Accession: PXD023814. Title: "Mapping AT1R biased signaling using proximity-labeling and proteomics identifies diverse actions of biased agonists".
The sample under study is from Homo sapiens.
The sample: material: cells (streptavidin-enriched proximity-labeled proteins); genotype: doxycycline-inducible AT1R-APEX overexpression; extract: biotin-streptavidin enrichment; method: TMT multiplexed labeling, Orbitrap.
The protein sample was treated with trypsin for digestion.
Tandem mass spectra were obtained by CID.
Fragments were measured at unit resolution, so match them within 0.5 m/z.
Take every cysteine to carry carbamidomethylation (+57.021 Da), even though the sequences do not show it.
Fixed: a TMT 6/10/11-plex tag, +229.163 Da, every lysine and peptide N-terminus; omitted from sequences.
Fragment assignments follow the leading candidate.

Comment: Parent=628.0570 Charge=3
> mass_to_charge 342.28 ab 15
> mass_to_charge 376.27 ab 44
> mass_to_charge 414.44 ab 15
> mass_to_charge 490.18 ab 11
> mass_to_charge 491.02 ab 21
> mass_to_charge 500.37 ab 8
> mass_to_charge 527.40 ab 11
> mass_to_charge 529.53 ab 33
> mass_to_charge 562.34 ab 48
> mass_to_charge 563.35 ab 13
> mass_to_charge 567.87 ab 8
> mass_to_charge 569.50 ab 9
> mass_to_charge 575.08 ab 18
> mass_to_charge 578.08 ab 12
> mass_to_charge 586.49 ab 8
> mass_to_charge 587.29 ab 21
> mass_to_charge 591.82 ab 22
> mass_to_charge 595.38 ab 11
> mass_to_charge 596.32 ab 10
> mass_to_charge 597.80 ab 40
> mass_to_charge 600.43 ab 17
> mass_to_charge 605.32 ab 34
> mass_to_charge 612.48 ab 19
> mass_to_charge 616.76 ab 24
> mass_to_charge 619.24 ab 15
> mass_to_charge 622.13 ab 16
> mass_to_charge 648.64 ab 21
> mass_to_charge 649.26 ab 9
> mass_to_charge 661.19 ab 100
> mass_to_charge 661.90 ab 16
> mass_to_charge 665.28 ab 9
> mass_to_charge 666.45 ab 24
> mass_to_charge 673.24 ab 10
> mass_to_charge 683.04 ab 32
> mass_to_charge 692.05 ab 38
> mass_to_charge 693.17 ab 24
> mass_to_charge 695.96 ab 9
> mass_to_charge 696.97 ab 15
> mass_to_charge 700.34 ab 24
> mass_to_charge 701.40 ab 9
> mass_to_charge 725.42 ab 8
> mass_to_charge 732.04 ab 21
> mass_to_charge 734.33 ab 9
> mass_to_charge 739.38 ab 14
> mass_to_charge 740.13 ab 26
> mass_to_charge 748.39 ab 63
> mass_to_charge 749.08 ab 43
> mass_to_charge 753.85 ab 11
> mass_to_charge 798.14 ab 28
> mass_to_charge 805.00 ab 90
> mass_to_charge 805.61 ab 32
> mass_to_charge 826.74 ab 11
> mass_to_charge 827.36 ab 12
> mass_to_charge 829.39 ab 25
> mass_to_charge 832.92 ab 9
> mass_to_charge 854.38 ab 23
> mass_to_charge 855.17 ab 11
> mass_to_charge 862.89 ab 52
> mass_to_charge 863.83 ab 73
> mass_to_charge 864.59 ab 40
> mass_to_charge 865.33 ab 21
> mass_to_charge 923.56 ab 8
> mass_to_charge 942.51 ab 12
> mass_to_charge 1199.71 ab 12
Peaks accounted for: 500.37 y4 | 587.29 y5 | 700.34 y6 | 829.39 y7 | 942.51 y8 | 1199.71 y10 | 600.43 y10²⁺ | 342.28 b4²⁺ | 648.64 b9²⁺ | 692.05 b10²⁺ | 748.39 b11²⁺ | 805.00 b12²⁺ | 854.38 b13²⁺ | 665.28 b4-H2O | 666.45 b4-NH3 | 923.56 b6-NH3 | 739.38 b11-H2O²⁺ | 527.40 b7²⁺ or b3 | 622.13 parent-H2O³⁺ | 701.40 y6+i
Possible sequences: {"ALLRPCLELSLLVR": 0.99}
PTMs: only the fixed ones; Chemical formula: C82[13C]4H153N22[15N]O21S; Calculated monoisotopic mass: 1881.1437 Da; Precursor mass error: +2.9 ppm; Bond coverage: 9 of 13; Protein: Protein scribble homolog (SCRIB, Q14160); Position in protein: 1077-1090; Precursor neutral mass: 1881.149 Da; Cleavage: one end was not made by the enzyme; Stretches of unproven order: A1-R4, P5-C6